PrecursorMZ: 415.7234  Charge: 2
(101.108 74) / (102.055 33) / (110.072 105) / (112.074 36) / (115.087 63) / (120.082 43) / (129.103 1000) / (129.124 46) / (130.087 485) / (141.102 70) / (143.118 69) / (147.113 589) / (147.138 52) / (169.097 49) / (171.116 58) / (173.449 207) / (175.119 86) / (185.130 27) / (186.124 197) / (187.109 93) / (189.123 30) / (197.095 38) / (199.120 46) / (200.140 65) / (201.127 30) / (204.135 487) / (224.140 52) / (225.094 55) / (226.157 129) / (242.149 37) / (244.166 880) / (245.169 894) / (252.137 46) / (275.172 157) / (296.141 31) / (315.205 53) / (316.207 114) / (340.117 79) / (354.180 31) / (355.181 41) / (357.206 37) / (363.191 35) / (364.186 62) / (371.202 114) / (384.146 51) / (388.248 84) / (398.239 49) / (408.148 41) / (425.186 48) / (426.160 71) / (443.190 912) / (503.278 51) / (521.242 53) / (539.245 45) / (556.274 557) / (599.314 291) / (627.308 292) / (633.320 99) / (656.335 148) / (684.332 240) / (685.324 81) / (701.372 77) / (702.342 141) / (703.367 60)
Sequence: [Acetyl]-REDLAGK - 90%
Formula: C34H59N11O13 | Calculated mass: 829.4294 Da | Precursor mass error: +3.4 ppm | Explained intensity: 57% | Protein: ABC transporter, solute-binding protein (HMPREF0397_0121, D5RA86) | Residues: 168-174 | Species: Fusobacterium nucleatum | Order not shown by the fragments: none
Peak annotations:
(101.108 74) immonium K / (102.055 33) immonium E / (110.072 105) unassigned / (112.074 36) unassigned / (115.087 63) unassigned / (120.082 43) unassigned / (129.103 1000) y1-H2O / (129.124 46) unassigned / (130.087 485) y1-NH3 / (141.102 70) unassigned / (143.118 69) unassigned / (147.113 589) y1 / (147.138 52) unassigned / (169.097 49) unassigned / (171.116 58) unassigned / (173.449 207) unassigned / (175.119 86) unassigned / (185.130 27) internal LA / (186.124 197) y2-H2O / (187.109 93) y2-NH3 / (189.123 30) unassigned / (197.095 38) unassigned / (199.120 46) b1 / (200.140 65) unassigned / (201.127 30) unassigned / (204.135 487) y2 / (224.140 52) unassigned / (225.094 55) unassigned / (226.157 129) unassigned / (242.149 37) internal LAG / (244.166 880) unassigned / (245.169 894) unassigned / (252.137 46) unassigned / (275.172 157) y3 / (296.141 31) unassigned / (315.205 53) unassigned / (316.207 114) unassigned / (340.117 79) unassigned / (354.180 31) unassigned / (355.181 41) unassigned / (357.206 37) unassigned / (363.191 35) unassigned / (364.186 62) unassigned / (371.202 114) unassigned / (384.146 51) unassigned / (388.248 84) unassigned / (398.239 49) unassigned / (408.148 41) unassigned / (425.186 48) unassigned / (426.160 71) b3-NH3 / (443.190 912) b3 / (503.278 51) y5 / (521.242 53) unassigned / (539.245 45) b4-NH3 / (556.274 557) b4 / (599.314 291) a5 / (627.308 292) b5 / (633.320 99) unassigned / (656.335 148) a6 / (684.332 240) b6 / (685.324 81) unassigned / (701.372 77) unassigned / (702.342 141) unassigned / (703.367 60) unassigned

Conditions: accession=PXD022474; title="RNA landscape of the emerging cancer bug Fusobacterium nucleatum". The sample originates from Fusobacterium nucleatum subsp. nucleatum ATCC 23726. Experimental condition: strain: ATCC 23726. Enzymatic digestion was performed using trypsin. Acquired on Orbitrap Fusion with HCD.